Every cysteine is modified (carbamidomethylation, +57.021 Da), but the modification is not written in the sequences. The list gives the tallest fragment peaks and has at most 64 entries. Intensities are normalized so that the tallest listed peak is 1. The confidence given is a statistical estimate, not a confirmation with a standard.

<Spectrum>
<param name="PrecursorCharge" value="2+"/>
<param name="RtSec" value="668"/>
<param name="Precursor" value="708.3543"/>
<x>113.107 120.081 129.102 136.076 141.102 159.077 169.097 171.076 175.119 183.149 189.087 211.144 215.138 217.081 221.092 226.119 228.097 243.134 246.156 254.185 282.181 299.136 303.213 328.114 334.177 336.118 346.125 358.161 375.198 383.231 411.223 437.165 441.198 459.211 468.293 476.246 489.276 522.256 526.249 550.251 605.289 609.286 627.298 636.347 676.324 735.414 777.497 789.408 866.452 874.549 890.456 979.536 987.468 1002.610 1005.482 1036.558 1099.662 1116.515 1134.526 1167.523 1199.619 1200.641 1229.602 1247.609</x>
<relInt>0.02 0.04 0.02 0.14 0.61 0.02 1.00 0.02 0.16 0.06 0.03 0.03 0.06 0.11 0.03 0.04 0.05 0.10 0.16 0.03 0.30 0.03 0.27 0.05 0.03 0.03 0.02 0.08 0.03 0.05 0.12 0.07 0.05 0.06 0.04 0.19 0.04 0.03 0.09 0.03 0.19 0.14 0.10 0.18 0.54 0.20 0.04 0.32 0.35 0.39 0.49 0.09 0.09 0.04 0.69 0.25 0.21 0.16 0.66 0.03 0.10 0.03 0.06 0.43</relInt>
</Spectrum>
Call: TDYGLMVFADKR
Confidence in the match: 99%
Lower-ranked matches: none
Molecular formula: C63H98N16O19S
Error: +1.8 ppm
Matched intensity: 21%
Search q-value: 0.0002
Order not shown by the fragments: T1-D2, A9-D10
Matched peaks:
mz,ion
175.119,y1
303.213,y2
489.276,y4
636.347,y5
735.414,y6
866.452,y7
979.536,y8
1036.558,y9
1199.619,y10
217.081,b2
437.165,b4
550.251,b5
189.087,a2
522.256,a5
334.177,int. YGL
336.118,int. DYG
120.081,imm F
136.076,imm Y

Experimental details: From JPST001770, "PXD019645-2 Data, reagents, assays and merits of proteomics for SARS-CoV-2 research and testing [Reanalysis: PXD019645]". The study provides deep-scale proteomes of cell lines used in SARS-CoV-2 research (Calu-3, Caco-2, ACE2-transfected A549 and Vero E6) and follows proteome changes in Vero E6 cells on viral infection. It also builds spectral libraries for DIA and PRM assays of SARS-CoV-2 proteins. The peptides result from digestion with trypsin. Which instrument? Orbitrap Fusion Lumos.